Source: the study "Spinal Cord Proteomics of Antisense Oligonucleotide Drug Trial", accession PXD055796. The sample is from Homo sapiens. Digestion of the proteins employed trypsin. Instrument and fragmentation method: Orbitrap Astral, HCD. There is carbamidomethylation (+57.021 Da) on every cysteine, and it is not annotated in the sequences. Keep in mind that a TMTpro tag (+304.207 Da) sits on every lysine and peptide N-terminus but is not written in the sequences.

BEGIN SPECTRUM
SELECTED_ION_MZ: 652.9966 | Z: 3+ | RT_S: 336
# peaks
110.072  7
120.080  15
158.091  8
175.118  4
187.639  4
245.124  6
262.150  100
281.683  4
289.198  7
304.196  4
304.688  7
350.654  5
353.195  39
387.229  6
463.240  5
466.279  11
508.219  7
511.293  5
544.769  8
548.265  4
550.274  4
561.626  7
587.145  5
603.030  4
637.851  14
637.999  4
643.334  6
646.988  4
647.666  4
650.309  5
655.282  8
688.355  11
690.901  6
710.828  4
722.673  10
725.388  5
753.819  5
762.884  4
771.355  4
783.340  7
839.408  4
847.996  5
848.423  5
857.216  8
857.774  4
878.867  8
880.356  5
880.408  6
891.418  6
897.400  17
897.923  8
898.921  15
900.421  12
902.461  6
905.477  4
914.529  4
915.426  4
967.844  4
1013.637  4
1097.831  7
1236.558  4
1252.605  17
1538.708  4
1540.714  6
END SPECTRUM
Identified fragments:
* 175.12 = y1 +R
* 262.15 = y2 +S
* 508.22 = y4 +MD
* 655.28 = y5 +F
* 783.34 = y6 +Q
* 897.40 = y7 +N
* 1252.61 = y10 +ILE
* 353.20 = b3 2+ +RED
* 466.28 = b5 2+ +IL
* 725.39 = b9 2+
* 848.42 = b11 2+ +MD
* 158.09 = y1-NH3
* 245.12 = y2-NH3
* 880.36 = y7-NH3
* 688.36 = b3-NH3
* 914.53 = b5-NH3
* 643.33 = b8-NH3 2+
* 839.41 = b11-H2O 2+
* 646.99 = precursor-H2O 3+
* 120.08 = immonium F
What it could be:
#1 REDILENQFMDSR 0.99
Calculated mass: 1955.9696 Da
Intensity explained: 52%
From protein: Glutathione S-transferase Mu 2 (GSTM2, P28161)
Neutral mass: 1955.968 Da
Order taken from the database: R1-D3, M10-D11